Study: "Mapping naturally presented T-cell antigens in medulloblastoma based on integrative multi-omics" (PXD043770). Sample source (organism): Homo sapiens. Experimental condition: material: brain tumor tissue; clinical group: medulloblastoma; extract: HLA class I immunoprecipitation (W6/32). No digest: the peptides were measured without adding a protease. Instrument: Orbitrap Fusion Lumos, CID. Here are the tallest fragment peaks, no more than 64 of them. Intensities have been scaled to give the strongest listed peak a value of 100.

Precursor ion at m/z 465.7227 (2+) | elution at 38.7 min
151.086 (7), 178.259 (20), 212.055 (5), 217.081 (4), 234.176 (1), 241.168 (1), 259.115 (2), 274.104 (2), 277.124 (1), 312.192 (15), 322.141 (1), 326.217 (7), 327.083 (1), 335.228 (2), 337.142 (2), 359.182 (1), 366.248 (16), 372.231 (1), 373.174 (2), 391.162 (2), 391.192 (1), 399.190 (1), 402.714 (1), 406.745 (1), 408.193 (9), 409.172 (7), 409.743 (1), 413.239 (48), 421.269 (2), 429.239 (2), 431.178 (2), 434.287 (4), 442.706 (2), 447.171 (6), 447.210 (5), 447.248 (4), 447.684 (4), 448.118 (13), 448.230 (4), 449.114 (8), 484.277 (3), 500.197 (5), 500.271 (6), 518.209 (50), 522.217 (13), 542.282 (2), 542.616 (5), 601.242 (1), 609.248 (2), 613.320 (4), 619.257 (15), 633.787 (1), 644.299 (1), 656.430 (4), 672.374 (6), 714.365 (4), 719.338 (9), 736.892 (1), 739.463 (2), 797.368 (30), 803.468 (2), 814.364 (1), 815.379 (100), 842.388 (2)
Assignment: SETEATPVP
Posterior probability: 0.99
Mods: none
Molecular formula: C39H63N9O17
Mass error: -3.6 ppm
Share of listed intensity explained: 59%
Bonds covered: 6 of 8
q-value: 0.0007
Assignments:
- b8, 815.379
- b5, 518.209
- y4, 413.239
- b8-H2O, 797.368
- b6, 619.257
- y3, 312.192
- b4, 447.171
- b5-H2O, 500.197
- y7, 714.365
- y6, 613.320
- b2, 217.081
- y5, 484.277
- int. ETEA, 431.178
- b6-H2O, 601.242
- int. EATP, 399.190